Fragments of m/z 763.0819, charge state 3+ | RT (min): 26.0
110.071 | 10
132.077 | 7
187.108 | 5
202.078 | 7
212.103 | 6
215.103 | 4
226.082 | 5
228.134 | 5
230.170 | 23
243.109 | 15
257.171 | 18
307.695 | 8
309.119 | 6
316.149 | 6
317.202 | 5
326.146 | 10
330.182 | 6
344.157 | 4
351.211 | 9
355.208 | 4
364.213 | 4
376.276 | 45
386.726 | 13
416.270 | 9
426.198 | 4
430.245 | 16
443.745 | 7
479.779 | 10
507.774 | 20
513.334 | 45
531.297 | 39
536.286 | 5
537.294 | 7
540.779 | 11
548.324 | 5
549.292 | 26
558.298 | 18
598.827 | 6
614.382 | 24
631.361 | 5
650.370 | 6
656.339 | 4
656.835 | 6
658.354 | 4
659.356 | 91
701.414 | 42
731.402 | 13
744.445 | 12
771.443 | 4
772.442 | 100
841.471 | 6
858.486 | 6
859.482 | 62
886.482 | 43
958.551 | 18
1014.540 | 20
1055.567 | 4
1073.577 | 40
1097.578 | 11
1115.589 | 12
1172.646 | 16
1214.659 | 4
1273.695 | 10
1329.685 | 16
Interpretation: [+229.1629]-SVDQINQTVDVSASTHK[+229.1629] (prob. 0.99)
Mods: a TMT 6/10/11-plex tag on the N-terminus and a TMT 6/10/11-plex tag on K17
Formula: C91[13C]8H165N25[15N]2O34
Precursor error: +0.8 ppm
Intensity explained: 82%
Cleavages seen: 16 of 16
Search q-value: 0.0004
Residues the ladder does not order: none
Annotated peaks: 376.276 y(1), 513.334 y(2), 257.171 y(2)^2+, 614.382 y(3), 307.695 y(3)^2+, 701.414 y(4), 351.211 y(4)^2+, 386.726 y(5)^2+, 859.482 y(6), 430.245 y(6)^2+, 958.551 y(7), 479.779 y(7)^2+, 1073.577 y(8), 537.294 y(8)^2+, 1172.646 y(9), 1273.695 y(10), 317.202 b(1), 416.270 b(2), 531.297 b(3), 659.356 b(4), 772.442 b(5), 886.482 b(6), 1014.540 b(7), 1115.589 b(8), 1214.659 b(9), 1329.685 b(10), 841.471 y(6)-18, 1055.567 y(8)-18, 1097.578 b(8)-18, 631.361 a(4), 744.445 a(5), 858.486 a(6), 187.108 internal VS, 215.103 internal VD, 228.134 internal IN, 243.109 internal NQ, 316.149 internal TVD, 326.146 internal STH, 344.157 internal NQT, 110.071 H immonium, 230.170 cleaved tag

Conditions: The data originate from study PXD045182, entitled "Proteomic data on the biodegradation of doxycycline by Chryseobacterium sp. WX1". Material from Chryseobacterium sp. P567 was analysed. The sample: strain: WX1; material: cells; time: 24 h; medium: doxycycline degradation medium. Enzyme used for proteolysis: trypsin. Which instrument and fragmentation? Orbitrap Exploris 480 and HCD.